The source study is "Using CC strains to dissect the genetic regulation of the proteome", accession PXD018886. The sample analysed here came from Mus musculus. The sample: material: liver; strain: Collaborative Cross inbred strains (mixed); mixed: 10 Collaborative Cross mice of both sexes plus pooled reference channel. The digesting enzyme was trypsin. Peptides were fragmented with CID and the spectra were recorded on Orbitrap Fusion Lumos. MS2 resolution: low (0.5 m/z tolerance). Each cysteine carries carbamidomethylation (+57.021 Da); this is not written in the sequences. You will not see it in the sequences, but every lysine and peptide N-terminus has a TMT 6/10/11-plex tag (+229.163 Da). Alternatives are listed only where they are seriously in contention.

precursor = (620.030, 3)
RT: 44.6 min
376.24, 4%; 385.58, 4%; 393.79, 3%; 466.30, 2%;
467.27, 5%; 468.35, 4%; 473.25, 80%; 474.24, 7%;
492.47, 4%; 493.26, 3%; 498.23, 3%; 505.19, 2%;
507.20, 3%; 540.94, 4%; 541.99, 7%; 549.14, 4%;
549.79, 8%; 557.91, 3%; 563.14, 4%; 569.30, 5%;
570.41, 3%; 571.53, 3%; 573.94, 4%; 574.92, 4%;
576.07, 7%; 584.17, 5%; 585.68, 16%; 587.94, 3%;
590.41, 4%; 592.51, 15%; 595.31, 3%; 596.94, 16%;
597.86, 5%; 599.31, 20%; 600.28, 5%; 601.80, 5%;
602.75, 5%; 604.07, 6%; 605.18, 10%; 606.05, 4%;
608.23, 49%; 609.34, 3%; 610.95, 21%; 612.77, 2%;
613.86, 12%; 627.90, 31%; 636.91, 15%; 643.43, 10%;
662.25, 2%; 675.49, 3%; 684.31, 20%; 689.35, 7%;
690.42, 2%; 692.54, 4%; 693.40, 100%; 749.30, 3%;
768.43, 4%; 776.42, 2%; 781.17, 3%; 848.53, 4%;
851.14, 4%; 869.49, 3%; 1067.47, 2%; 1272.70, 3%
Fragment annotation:
376.24,y(1) +K
473.25,y(2) +P
643.43,y(4) +GL
605.18,b(3) +VYI
768.43,b(4) +Y
869.49,b(5) +T
608.23,b(9)++
1272.70,b(10) +G
636.91,b(10)++
693.40,b(11)++ +L
599.31,b(9)-H2O++
684.31,y(11)++ or b(11)-H2O++
606.05,b(3) isotope
Candidate sequences:
* VYIYTSGTTGLPK, 0.99
Calculated monoisotopic mass: 1857.0653 Da; Intensity explained: 53%; Bond coverage: 7 of 12; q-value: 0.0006; Peptide ends: one end was not made by the enzyme; Order not fixed by the main ion series: V1-I3, S6-T9